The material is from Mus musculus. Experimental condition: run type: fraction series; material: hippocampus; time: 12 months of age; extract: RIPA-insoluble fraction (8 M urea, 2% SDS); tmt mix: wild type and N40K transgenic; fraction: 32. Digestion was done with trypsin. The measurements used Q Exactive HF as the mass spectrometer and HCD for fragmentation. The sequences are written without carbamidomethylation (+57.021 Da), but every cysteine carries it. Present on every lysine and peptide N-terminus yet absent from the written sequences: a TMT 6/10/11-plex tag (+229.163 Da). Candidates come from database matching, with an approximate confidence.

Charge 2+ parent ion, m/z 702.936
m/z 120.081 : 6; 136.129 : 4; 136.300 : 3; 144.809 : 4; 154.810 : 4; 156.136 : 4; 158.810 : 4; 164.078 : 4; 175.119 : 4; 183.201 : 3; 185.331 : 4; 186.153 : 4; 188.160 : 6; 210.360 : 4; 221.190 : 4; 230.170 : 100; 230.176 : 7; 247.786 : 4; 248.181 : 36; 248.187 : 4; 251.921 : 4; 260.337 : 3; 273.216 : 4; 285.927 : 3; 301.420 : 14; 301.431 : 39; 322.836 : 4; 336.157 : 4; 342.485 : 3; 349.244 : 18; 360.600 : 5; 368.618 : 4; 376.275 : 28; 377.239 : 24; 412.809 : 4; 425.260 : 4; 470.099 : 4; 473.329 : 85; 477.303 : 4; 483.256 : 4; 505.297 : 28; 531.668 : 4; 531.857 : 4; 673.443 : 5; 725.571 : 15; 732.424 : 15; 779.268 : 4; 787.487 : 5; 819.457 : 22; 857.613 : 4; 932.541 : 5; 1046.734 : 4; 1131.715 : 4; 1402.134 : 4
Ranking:
  FQLNSLPK (0.99)
Mods: only the fixed ones; Monoisotopic mass: 1403.8542 Da; Bond coverage: 7 of 7; From protein: Pleckstrin homology domain-containing family J member 1 (Plekhj1, Q9D240); Protein's organism: Mus musculus; Precursor neutral mass: 1403.857 Da
Matched peaks: {"120.081": "imm. F", "230.170": "cleaved tag", "349.244": "a1", "376.275": "y1", "377.239": "b1", "473.329": "y2", "477.303": "a2", "505.297": "b2", "673.443": "y4", "732.424": "b4", "787.487": "y5", "819.457": "b5", "932.541": "b6"}